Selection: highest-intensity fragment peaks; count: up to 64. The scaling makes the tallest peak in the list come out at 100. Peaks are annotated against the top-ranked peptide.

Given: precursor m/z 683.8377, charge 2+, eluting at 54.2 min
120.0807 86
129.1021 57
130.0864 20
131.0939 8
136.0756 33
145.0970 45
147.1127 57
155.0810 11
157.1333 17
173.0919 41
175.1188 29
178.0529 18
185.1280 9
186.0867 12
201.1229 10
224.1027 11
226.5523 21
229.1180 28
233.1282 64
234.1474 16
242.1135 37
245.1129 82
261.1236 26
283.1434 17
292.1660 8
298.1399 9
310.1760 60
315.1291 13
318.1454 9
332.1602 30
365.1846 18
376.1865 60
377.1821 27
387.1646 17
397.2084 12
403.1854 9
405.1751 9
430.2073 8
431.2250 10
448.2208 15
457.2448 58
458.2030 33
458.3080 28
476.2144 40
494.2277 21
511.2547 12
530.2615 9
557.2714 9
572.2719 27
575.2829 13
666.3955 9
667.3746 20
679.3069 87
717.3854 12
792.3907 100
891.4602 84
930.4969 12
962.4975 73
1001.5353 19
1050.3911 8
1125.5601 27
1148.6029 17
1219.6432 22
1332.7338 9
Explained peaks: 147.1127 is y1, 234.1474 is y2, 365.1846 is y3, 494.2277 is y4, 679.3069 is y6, 792.3907 is y7, 891.4602 is y8, 962.4975 is y9, 1125.5601 is y10, 242.1135 is b3, 405.1751 is b4, 476.2144 is b5, 575.2829 is b6, 129.1021 is y1-H2O, 130.0864 is y1-NH3, 224.1027 is b3-H2O, 387.1646 is b4-H2O, 458.2030 is b5-H2O, 557.2714 is b6-H2O, 377.1821 is a4, 448.2208 is a5, 315.1291 is internal-GQE, 318.1454 is internal-GPY, 332.1602 is internal-PYA, 136.0756 is imm(Y)
Possible sequences:
#1 SGPYAVIGQEMSK - 0.99
PTMs: none
Calculated monoisotopic mass: 1365.6599 Da
Mass error: +0.7 ppm
Explained intensity: 47%
Cleavages seen: 9 of 12
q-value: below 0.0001
Source protein: Amino acid/amide ABC transporter substrate-binding protein, HAAT family (Ferpe_0633, H9UB69)
Protein positions: 37-49
Protein's organism: Fervidobacterium pennivorans
Peptide ends: one end was not made by the enzyme
Order not fixed by the main ion series: S1-P3, G8-Q9

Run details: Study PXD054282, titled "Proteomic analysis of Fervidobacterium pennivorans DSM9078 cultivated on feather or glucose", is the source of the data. Source species: Fervidobacterium pennivorans DSM 9078. Proteins were extracted by bead-beating, briefly run into SDS-PAGE as a single band, alkylated and digested with trypsin. Peptides were analysed on an Orbitrap Exploris 480 in data-dependent mode and quantified by spectral counting. Experimental condition: strain: DSM 9078; genome: CP003260. Enzymatic digestion was performed using trypsin. Run on Orbitrap Exploris 480.